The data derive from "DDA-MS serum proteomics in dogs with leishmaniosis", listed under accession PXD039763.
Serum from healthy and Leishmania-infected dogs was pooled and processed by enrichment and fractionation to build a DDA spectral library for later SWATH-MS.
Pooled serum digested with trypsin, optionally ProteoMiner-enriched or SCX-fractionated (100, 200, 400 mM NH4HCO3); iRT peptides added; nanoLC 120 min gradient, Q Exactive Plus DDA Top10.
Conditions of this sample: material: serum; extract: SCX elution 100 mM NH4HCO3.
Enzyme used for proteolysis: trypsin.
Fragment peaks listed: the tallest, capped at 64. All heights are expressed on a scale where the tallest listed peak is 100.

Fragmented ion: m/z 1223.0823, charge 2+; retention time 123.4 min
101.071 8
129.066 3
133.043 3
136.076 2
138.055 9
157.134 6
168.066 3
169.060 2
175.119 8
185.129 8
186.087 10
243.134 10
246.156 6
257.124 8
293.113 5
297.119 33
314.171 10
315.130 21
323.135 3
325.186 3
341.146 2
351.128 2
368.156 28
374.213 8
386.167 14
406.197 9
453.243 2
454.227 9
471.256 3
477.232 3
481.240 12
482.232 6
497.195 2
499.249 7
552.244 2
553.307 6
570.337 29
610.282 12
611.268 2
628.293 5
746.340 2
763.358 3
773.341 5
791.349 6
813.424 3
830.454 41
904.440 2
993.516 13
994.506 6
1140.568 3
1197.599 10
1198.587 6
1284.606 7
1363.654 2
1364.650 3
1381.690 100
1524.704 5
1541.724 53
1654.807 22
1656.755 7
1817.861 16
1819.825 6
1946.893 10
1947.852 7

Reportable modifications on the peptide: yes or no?
Modified: yes (carbamidomethylation on C9).

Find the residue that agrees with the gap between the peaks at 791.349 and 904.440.
The residue matching the gap of 113.091 is leucine or isoleucine (L/I), residue mass 113.084.

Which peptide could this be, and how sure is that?
EGQALEYLC(cam)PSGFYPYPVQAR
Certainty: 0.99

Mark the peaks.
101.071,imm Q
133.043,imm C(cam)
136.076,imm Y
157.134,internal AL-CO
169.060,b2-H2O+
175.119,y1+
185.129,internal AL
186.087,internal GQ
243.134,internal LE
246.156,y2+
257.124,internal GQA
293.113,internal EY
297.119,b3-H2O+
314.171,internal ALE
315.130,b3+
325.186,internal PVQ
368.156,b4-H2O+
374.213,y3+
386.167,b4+
406.197,internal LEY
471.256,a5+
477.232,internal ALEY
481.240,b5-H2O+
482.232,b5-NH3+
499.249,b5+
552.244,internal PSGFY
553.307,y5-NH3+
570.337,y5+
610.282,b6-H2O+
611.268,b6-NH3+
628.293,b6+
763.358,a7+
773.341,b7-H2O+
791.349,b7+
813.424,y7-NH3+
830.454,y7+
904.440,b8+
993.516,y8+
1140.568,y9+
1197.599,y10+
1364.650,y12-NH3+
1381.690,y12+
1524.704,y13-NH3+
1541.724,y13+
1654.807,y14+
1817.861,y15+
1946.893,y16+